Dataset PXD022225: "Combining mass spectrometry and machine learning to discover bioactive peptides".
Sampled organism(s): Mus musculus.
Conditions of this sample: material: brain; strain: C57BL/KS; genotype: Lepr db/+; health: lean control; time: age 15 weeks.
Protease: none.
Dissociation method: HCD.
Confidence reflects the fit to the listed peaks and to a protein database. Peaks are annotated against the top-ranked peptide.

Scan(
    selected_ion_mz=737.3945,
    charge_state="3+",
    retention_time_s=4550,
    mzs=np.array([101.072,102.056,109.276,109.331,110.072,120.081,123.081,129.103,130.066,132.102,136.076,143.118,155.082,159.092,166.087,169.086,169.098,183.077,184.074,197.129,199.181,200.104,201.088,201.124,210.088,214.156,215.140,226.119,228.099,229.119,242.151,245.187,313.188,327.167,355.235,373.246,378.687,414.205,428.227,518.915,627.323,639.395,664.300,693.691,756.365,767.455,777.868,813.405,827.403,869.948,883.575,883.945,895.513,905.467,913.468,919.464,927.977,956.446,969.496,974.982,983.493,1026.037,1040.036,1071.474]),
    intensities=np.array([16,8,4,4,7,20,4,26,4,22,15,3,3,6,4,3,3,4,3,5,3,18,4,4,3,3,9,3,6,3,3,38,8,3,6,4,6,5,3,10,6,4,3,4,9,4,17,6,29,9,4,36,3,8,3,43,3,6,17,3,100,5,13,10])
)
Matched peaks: y_1 +L 132.102; y_2 +L 245.187; y_3 +Q 373.246; y_8 883.575; b_4 428.227; b_6 +AQ 627.323; b_7 +E 756.365; b_7++ 378.687; b_8 +A 827.403; b_8++ 414.205; b_9 +E 956.446; b_10 +D 1071.474; b_12++ +QQ 664.300; b_14++ +AR 777.868; b_16++ +VL 883.945; b_17++ +A 919.464; b_18++ +Q 983.493; b_19++ +L 1040.036; y_3-H2O 355.235; b_18-NH3++ 974.982; int. AE-H2O 183.077; int. AQ 200.104; int. AE 201.088; int. QL-CO 214.156; int. QL 242.151; int. LAQ 313.188; immonium Q 101.072; immonium E 102.056
Best hit: ARAEAQEAEDQQARVLAQLL [99%]
Modified residues: none | Monoisotopic mass: 2209.1451 Da